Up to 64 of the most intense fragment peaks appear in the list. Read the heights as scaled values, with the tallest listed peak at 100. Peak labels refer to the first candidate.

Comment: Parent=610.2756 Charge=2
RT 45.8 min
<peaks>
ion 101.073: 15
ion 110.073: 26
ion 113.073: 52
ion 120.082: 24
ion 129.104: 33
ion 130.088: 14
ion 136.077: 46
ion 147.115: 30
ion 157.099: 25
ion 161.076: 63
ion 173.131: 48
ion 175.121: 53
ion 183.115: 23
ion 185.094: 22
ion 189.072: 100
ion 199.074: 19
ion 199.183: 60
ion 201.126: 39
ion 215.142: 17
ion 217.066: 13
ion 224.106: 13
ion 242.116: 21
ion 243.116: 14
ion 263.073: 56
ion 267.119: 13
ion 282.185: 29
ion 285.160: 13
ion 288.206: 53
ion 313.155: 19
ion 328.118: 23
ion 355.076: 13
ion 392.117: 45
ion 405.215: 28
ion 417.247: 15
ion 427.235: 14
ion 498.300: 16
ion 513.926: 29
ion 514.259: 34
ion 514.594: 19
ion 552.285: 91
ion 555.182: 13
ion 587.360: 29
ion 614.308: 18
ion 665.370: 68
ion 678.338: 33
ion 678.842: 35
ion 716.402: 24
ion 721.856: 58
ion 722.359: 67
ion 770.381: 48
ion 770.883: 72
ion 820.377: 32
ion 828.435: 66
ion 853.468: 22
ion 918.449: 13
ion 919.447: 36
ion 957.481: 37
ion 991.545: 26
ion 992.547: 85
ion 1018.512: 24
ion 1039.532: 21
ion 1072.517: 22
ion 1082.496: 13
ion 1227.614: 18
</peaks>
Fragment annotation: 552.285 is y4; 665.370 is y5; 828.435 is y6; 263.073 is b2; 175.121 is y1; 136.077 is imm. Y; 392.117 is b3; 957.481 is y7; 405.215 is y3; 120.082 is imm. F; 328.118 is b3-CH4SO; 1072.517 is y8; 199.074 is b2-CH4SO; 555.182 is b4
Proposed peptides:
1. M[Oxidation]DEYIFTER, probability 0.99
PTMs: oxidation on M1
Error: +11.4 ppm
Bond coverage: 7 of 8
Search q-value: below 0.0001
Order taken from the database: T7-E8
Probable co-eluting peptide: GMVPSGASTGEHEAVELR (3+), giving 189.072 is b2; 288.206 is y2; 587.360 is y5; 716.402 is y6; 853.468 is y7; 1039.532 is y9; 1227.614 is y11

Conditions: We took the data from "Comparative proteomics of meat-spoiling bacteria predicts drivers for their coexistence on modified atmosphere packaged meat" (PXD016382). The sample: material: bacterial cells; medium: meat simulation medium; time: exponential growth phase. The proteins had been digested by trypsin. The instrument in this experiment was Q Exactive HF-X; ions were fragmented by HCD.